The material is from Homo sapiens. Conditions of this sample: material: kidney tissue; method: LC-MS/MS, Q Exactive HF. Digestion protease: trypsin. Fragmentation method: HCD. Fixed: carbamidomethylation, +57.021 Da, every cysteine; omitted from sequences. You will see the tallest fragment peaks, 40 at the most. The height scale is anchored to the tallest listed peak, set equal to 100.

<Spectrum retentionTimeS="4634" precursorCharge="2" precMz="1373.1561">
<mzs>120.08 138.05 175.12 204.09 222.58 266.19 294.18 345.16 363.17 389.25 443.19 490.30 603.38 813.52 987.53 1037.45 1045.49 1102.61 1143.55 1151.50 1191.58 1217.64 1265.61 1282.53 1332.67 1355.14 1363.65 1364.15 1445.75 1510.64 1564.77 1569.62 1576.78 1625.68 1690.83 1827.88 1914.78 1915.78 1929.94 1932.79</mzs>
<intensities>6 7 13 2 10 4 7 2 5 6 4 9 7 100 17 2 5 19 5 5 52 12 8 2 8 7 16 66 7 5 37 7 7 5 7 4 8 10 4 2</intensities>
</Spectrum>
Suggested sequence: QSFPPVCTHNMLDDSSDPILTTIR as its M+1 isotope - 90%
PTMs: only the fixed ones
Matched intensity: 77%
Fragment annotation:
120.08	immonium F
175.12	y1+
294.18	int. PPV
345.16	b3-H2O+
363.17	b3+
389.25	y3+
443.19	b4-NH3+
490.30	y4+
603.38	y5+
813.52	y7+
1037.45	b9-NH3+
1102.61	y10+
1151.50	b10-NH3+
1191.58	y21++
1217.64	y11+
1282.53	b11-NH3+
1332.67	y12+
1363.65	prec-H2O++
1364.15	prec-NH3++
1445.75	y13+
1510.64	b13-NH3+
1576.78	y14+
1625.68	b14-NH3+
1690.83	y15+
1827.88	y16+
1914.78	b17-NH3+
1915.78	b17-NH3+ iso1